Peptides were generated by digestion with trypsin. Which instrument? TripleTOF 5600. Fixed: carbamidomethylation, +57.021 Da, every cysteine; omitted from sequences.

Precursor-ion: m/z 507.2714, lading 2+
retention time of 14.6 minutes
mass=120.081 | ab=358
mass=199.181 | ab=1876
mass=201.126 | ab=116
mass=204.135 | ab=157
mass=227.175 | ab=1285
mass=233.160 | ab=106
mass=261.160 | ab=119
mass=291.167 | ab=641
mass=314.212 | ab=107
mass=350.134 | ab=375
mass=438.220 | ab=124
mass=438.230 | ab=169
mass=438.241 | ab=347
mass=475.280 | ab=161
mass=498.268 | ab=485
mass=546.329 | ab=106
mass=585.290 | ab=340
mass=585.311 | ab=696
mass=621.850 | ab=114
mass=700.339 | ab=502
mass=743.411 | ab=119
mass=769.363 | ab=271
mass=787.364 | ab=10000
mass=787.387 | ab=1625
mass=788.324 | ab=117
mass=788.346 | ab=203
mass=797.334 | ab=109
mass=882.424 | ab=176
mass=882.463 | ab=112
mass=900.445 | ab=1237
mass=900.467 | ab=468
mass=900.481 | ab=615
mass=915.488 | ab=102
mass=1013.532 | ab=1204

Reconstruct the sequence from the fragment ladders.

The precursor at m/z 507.2714, charge 2+, has a neutral mass of 1012.528 Da.

Here is the y series, read from the C-terminus and starting from water plus a proton (19.018):
y2 204.135: +185.117 = perhaps G + K (order unknown)
y3 291.167: +87.032 = S
y4 438.230: +147.063 = F
y5 585.311: +147.081 = F
y6 700.339: +115.028 = D
y7 787.364: +87.025 = S
y8 900.445: +113.081 = L/I
Interval from the last y ion to the full peptide (MH+): 113.09 = L/I

Series: b; read from: N-terminus; start: a proton (1.007):
b2 227.175: +226.168 = a mass that would fit L/I + L/I
b3 314.212: +87.037 = S

Partial sequence: LLSDFFS(185.117 Da). Each L may be isoleucine.

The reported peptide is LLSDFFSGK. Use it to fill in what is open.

The gap of 185.117 is GK, calculated 185.116.
Its calculated mass is 1012.523 Da, and the precursor gives 1012.528.

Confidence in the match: 99%
Fragment ions:
mz,ion
787.364,y7
199.181,a2
227.175,b2
900.445,y8
1013.532,p
585.311,y5
291.167,y3
700.339,y6
498.268,p-H2O++
350.134,SDF internal
120.081,immonium F
769.363,y7-H2O
882.424,y8-H2O
438.230,y4
204.135,y2
201.126,LS internal
314.212,b3